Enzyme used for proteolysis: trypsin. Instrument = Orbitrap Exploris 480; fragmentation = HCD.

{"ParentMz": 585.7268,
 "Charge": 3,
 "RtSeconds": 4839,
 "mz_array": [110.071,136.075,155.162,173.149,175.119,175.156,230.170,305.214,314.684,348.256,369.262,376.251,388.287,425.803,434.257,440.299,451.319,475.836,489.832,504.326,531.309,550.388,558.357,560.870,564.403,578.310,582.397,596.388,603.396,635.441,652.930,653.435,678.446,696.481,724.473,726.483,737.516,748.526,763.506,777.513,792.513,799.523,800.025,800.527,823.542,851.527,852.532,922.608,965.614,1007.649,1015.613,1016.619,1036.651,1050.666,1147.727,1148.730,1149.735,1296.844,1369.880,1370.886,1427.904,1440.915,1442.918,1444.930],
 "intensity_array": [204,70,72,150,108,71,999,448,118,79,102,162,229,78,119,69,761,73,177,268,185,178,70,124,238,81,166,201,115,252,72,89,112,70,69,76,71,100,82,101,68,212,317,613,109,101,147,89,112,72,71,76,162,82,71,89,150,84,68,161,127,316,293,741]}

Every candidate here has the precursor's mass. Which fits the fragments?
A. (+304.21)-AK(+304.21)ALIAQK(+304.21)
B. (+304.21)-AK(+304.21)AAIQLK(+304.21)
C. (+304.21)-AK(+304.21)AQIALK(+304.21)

C, i.e. (+304.21)-AK(+304.21)AQIALK(+304.21). Matched b and y ions per candidate: 5 for A, 6 for B and 11 for C.

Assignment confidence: 99%
Peak assignments: 305.21 cleaved tag, 348.26 a1, 376.25 b1, 440.30 b3 2+, 451.32 y1, 504.33 b4 2+, 560.87 b5 2+, 564.40 y2, 596.39 b6 2+, 635.44 y3, 652.93 b7 2+, 653.44 b7 2+ 13C, 748.53 y4, 1007.65 b4